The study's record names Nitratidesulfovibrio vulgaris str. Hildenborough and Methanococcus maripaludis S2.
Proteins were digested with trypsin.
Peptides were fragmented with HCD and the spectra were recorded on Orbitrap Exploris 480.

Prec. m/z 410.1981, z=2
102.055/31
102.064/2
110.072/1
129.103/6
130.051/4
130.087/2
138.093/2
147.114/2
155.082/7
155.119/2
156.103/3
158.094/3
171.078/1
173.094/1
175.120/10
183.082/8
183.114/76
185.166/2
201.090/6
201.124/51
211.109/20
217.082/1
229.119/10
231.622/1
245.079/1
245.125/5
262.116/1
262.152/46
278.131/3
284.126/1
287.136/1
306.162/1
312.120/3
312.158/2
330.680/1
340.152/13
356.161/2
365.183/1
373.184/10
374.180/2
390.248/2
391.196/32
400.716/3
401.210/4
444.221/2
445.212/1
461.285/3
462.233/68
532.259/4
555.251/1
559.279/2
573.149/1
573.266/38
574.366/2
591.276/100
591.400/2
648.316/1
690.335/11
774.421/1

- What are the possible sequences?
  * EVEAESR, very high, 99%

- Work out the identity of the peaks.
  175.120: y1 | 262.152: y2 | 391.196: y3 | 462.233: y4 | 231.622: y4 2+ | 591.276: y5 | 229.119: b2 | 158.094: y1-NH3 | 245.125: y2-NH3 | 373.184: y3-H2O | 444.221: y4-H2O | 573.266: y5-H2O | 287.136: y5-H2O 2+ | 211.109: b2-H2O | 340.152: b3-H2O | 102.055: a1 | 201.124: a2 | 173.094: internal EA-CO | 201.090: internal EA | 217.082: internal ES

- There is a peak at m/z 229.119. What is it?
  The signal at m/z 229.119 corresponds to b2, namely the first 2 residues (EV), charge 1+.

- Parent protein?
  Uncharacterized protein (DVU_2652, Q728F1, Nitratidesulfovibrio vulgaris), residues 180 to 186.

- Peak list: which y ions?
  y1, y2, y3, y4 and y5.

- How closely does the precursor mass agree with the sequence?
  From the calculated m/z, 410.1958, an error of +5.7 ppm follows.